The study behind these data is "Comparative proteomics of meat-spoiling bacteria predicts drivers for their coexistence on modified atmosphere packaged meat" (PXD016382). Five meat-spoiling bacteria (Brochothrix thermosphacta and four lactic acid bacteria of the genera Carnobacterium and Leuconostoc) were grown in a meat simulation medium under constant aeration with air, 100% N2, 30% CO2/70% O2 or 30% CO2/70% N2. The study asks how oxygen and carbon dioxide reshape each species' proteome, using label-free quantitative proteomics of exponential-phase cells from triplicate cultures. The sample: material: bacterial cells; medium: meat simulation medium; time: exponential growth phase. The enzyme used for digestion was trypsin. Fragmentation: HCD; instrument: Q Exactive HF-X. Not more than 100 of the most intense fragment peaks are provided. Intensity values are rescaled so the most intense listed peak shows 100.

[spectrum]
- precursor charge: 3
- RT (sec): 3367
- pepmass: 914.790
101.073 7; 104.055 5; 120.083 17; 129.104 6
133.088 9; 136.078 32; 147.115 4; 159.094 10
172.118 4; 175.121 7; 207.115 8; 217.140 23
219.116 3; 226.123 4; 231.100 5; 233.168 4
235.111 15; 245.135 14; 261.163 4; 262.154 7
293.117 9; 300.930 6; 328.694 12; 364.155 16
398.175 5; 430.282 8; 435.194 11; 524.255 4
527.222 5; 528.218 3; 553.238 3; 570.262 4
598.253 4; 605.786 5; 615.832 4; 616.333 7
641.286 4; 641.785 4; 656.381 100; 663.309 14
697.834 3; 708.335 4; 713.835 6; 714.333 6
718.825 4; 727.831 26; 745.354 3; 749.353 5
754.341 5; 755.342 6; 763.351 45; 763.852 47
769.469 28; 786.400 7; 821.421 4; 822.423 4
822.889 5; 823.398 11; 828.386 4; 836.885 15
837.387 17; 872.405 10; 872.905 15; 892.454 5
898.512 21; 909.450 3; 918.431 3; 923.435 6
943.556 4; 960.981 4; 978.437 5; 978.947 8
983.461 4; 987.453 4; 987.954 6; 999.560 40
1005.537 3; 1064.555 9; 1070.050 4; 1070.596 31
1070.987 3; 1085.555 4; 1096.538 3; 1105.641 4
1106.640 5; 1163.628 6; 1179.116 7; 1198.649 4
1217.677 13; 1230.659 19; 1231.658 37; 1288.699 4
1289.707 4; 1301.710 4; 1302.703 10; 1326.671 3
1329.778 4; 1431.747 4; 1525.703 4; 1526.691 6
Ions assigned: y1 at 175.121 | y4 at 430.282 | y6 at 656.381 | y6++ at 328.694 | y7 at 769.469 | y8 at 898.512 | y9 at 999.560 | y10 at 1070.596 | y11 at 1217.677 | y12 at 1288.699 | b2 at 245.135 | b8 at 983.461 | b9 at 1096.538 | b11++ at 663.309 | b12++ at 727.831 | b13 at 1525.703 | b13++ at 763.351 | b14++ at 836.885 | b15++ at 872.405 | b17++ at 987.453 | b7-H2O at 828.386 | b12-H2O++ at 718.825 | b13-H2O++ at 754.341 | b17-H2O++ at 978.437 | b17-NH3++ at 978.947 | a2 at 217.140 | int AF at 219.116 | int TE at 231.100 | int LF-CO at 233.168 | int LF at 261.163 | int FDT at 364.155 | Imm-M at 104.055 | Imm-F at 120.083 | b13++ iso1 at 763.852 | b14++ iso1 at 837.387 | b15++ iso1 at 872.905 | b17++ iso1 at 987.954 | y12 iso1 at 1289.707
Top candidate: MLFDTHTHLNDEAFATEIPEAIAR (confidence 99%)
Modified residues: none
Calculated mass: 2741.3119 Da
Intensity explained: 59%
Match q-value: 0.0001
Source protein: TatD family hydrolase (RAK27_11520, A0AAW9K7R4)
Protein positions: 1-24
Protein's organism: Carnobacterium maltaromaticum
Order not shown by the fragments: M1-L2, F3-H8, N10-D11, P19-E20, A21-A23
Likely co-fragmented peptide: YAYEAPQLALMDSDLK (2+, m/z 914.46): y1 at 147.115 | b2 at 235.111 | b3 at 398.175 | b4 at 527.222 | y6 at 708.335 | y7 at 821.421 | y8 at 892.454 | y9 at 1005.537 | y11 at 1230.659